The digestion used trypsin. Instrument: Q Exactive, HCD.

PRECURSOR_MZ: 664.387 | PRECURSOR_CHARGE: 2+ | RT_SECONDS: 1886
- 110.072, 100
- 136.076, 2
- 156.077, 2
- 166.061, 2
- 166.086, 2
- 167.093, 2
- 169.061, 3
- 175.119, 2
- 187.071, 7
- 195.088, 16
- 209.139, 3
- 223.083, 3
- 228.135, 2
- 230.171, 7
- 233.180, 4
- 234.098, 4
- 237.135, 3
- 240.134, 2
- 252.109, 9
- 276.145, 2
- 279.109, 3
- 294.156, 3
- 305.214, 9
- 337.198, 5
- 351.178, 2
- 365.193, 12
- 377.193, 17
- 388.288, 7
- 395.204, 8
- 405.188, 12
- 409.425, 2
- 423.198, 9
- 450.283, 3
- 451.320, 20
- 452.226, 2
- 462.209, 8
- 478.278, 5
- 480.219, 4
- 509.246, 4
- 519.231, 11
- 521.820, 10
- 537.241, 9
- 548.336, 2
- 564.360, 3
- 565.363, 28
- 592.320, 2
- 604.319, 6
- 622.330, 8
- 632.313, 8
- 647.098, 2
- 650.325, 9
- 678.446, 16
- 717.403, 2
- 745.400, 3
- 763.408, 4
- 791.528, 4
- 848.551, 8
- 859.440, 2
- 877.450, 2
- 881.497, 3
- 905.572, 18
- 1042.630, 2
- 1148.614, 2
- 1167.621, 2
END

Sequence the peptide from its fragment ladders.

The 2+ precursor at m/z 664.387 corresponds to a neutral mass of 1326.759 Da.

y series (read from the C-terminus; start 19.018, water plus a proton):
y1 451.320: +432.302 = K(+304.21)
y2 565.363: +114.043 = N
y3 678.446: +113.083 = L/I
y4 791.528: +113.082 = L/I
y5 848.551: +57.023 = G
y6 905.572: +57.021 = G
y7 1042.630: +137.058 = H
Intact peptide (MH+) less the final y ion: 285.14 = a gap that fits E + R, or V + W (order open)

b series (read from the N-terminus; start 1.007, a proton):
b? 187.071: +186.064 = a gap that fits W, or A + D, or E + G (order open)
b? 423.198: +236.127 = a gap that fits H + V (order open)
b? 480.219: +57.021 = G
b? 537.241: +57.022 = G
b? 650.325: +113.084 = L/I
b? 763.408: +113.083 = L/I
b? 877.450: +114.042 = N
Taking water and the last b ion from MH+ leaves 432.31 = K(+304.21)

Given the precursor mass, the b ion at 187.071 and the y ion at 1042.630 break bonds that are 99.07 apart: V

These steps get as far as [186.064]VHGGLLNK[TMTpro], leaving the gaps open. Mass does not tell L from I, so L stands for either.

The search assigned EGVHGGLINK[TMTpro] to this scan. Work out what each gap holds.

Gap 186.064 -> EG (186.064)
Its calculated mass is 1326.758 Da, and the precursor gives 1326.759.

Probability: 0.99
Fragment ions:
mz,ion
110.072,imm(H)
167.093,int. HG-CO
169.061,b2-H2O
187.071,b2
195.088,int. HG
209.139,int. VH-CO
228.135,int. IN
237.135,int. VH
252.109,int. HGG
294.156,int. GVH
305.214,tag ion
351.178,int. GVHG
365.193,int. HGGL
395.204,a4
405.188,b4-H2O
423.198,b4
451.320,y1
452.226,a5
462.209,b5-H2O
480.219,b5
509.246,a6
519.231,b6-H2O
521.820,y7^2
537.241,b6
548.336,y2-NH3
565.363,y2
622.330,a7
632.313,b7-H2O
650.325,b7
678.446,y3
745.400,b8-H2O
763.408,b8
791.528,y4
848.551,y5
859.440,b9-H2O
877.450,b9
905.572,y6
1042.630,y7